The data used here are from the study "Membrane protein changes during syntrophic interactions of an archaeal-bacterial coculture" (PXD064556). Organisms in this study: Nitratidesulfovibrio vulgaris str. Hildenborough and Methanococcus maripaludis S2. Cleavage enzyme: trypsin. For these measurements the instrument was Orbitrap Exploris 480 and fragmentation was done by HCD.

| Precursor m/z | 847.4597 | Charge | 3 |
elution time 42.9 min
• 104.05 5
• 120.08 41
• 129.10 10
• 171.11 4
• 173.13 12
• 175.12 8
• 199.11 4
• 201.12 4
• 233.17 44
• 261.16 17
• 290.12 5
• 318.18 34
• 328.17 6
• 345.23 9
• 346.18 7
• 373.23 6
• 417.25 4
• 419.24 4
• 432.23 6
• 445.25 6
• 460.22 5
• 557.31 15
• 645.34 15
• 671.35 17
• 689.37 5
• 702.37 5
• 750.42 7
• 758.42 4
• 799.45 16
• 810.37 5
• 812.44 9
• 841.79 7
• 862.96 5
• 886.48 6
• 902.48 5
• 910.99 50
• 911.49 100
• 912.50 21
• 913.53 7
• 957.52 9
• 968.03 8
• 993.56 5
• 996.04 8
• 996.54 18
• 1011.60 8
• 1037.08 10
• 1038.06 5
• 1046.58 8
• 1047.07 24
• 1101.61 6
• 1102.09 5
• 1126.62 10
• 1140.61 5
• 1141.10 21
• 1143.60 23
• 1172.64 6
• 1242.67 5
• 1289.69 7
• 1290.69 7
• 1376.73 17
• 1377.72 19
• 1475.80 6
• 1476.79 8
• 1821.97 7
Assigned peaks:
m/z 175.12: y(1)
m/z 345.23: y(3)
m/z 557.31: y(5)
m/z 671.35: y(6)
m/z 799.45: y(7)
m/z 1011.60: y(9)
m/z 1126.62: y(10)
m/z 1289.69: y(11)
m/z 1376.73: y(12)
m/z 1475.80: y(13)
m/z 910.99: y(16)++
m/z 996.04: y(18)++
m/z 261.16: b(2)
m/z 318.18: b(3)
m/z 902.48: y(16)-NH3++
m/z 702.37: b(7)-H2O
m/z 233.17: a(2)
m/z 171.11: internal-LG
m/z 199.11: internal-PT
m/z 290.12: internal-GMT
m/z 328.17: internal-PTF-H2O
m/z 346.18: internal-PTF
m/z 445.25: internal-PTFV
m/z 104.05: imm(M)
m/z 120.08: imm(F)
m/z 911.49: y(16)++ M+1
m/z 996.54: y(18)++ M+1
m/z 1290.69: y(11) M+1
m/z 1377.72: y(12) M+1
m/z 1476.79: y(13) M+1
Suggested sequence: FLGMTGLPTFVSYDVIKNPDVAR (very likely, 90%)
PTMs: none
Elemental formula: C117H182N28O33S
Precursor error: +16.8 ppm
Protein match: Flavodoxin-like fold domain protein (DVU_3135, Q726H3)
Organism: Nitratidesulfovibrio vulgaris
Residues the ladder does not order: F1-L2, M4-T5, G6-L7, P8-F10, V15-I16, P19-D20, V21-A22
Likely co-fragmented peptide: GTM[+15.9949]FVWAQIPEPFR, 2+, precursor 847.93. Ions: y(3) 419.24, y(5) 645.34, y(6) 758.42, y(7) 886.48, y(8) 957.52, y(9) 1143.60, y(10) 1242.67